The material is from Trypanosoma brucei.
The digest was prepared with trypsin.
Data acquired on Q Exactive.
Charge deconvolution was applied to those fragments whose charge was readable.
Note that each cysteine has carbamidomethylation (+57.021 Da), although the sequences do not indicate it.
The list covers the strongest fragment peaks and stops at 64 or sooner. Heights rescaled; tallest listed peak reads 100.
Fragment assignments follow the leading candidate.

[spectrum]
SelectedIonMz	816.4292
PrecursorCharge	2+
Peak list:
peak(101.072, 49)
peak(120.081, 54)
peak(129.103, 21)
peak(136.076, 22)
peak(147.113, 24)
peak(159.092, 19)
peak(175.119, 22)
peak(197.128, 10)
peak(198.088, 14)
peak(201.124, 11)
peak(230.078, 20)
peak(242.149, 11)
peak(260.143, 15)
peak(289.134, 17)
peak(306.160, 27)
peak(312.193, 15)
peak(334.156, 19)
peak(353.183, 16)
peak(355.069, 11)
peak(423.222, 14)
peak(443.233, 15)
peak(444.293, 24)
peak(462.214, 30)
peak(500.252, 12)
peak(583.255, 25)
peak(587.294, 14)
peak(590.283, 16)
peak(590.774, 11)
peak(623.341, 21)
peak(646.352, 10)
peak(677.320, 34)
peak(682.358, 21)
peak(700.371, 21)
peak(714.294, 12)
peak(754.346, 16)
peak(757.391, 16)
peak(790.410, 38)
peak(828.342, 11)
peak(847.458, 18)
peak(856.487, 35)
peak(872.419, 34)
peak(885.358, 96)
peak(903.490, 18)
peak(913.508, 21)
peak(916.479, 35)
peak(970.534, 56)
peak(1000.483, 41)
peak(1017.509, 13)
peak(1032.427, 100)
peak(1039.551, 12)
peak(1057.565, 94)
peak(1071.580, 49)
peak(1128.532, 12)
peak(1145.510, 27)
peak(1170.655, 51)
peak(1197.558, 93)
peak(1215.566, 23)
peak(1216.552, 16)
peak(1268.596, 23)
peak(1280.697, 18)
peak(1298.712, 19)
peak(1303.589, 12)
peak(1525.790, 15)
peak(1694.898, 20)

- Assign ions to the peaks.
  101.07 (Imm-Q), 120.08 (Imm-F), 159.09 (Imm-W), 175.12 (y(1)), 306.16 (a(2)), 334.16 (b(2)), 444.29 (y(4)), 462.21 (b(3)), 646.35 (y(6)), 856.49 (y(8)), 913.51 (y(9)), 970.53 (y(10)), 1039.55 (y(11)-18), 1057.57 (y(11)), 1170.66 (y(12)), 1280.70 (y(13)-18), 1298.71 (y(13))

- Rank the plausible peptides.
    WFQLSGGPLSDGLVR (confidence 99%)

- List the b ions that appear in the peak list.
  b2 and b3.

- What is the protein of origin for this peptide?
  TerD domain-containing protein (Tb04.3M17.350, Q584K5), residues 793 to 807; it is shared, with other genes numbering 1.

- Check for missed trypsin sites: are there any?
  Zero missed sites.